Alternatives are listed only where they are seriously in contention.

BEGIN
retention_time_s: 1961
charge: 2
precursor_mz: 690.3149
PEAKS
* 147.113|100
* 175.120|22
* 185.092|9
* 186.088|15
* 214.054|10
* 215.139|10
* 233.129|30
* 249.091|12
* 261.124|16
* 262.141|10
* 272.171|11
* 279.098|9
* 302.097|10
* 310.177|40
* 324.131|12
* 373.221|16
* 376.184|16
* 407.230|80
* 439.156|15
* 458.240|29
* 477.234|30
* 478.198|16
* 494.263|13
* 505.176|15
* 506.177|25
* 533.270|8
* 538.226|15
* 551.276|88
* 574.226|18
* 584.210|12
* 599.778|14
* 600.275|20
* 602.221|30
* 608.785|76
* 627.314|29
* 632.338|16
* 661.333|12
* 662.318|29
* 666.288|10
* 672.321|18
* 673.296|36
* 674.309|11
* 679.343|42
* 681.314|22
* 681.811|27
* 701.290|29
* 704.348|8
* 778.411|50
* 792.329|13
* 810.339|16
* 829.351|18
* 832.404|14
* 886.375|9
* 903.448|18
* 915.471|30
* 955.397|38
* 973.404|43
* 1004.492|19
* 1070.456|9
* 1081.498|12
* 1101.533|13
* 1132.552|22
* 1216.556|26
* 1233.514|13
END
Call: YN[+0.9840]GEHVQGSPYK - confident, 99%
Chemical formula: C61H86N16O21 | Monoisotopic mass: 1378.6153 Da | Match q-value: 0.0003 | Neutral mass: 1378.615 Da | Residues the ladder does not order: G3-E4
Fragment annotation: y1 (147.113); y3 (407.230); y11++ (608.785); y7 (778.411); b9 (973.404); y6 (679.343); y2 (310.177); b9-H2O (955.397); a6 (673.296); y8 (915.471); y4-NH3 (477.234); internal PY-CO (233.129); b5 (602.221); y8++ (458.240); y6-NH3 (662.318); b6 (701.290); p-H2O++ iso1 (681.811); y11 (1216.556); p-H2O++ (681.314); y11-NH3++ (600.275); b7 (829.351); a5 (574.226); b9-H2O++ (478.198); internal PY (261.124); internal QG (186.088); internal N[+0.9840]GEH (439.156); y11-H2O++ (599.778); b11 (1233.514); y10 (1101.533); y4 (494.263); b5-H2O (584.210); internal GEH (324.131); y6-H2O (661.333); internal N[+0.9840]GE (302.097); b10 (1070.456); internal SP (185.092); b2 (279.098); b8 (886.375); y5-H2O (533.270)

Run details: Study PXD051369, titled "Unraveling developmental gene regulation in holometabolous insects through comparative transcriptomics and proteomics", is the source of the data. The biological source of the sample is Bombyx mori. Sample details: material: whole animal; time: pupa, day 3 post-pupation; stage: pupa. enzyme=trypsin. The instrument in this experiment was Orbitrap Exploris 480; ions were fragmented by HCD.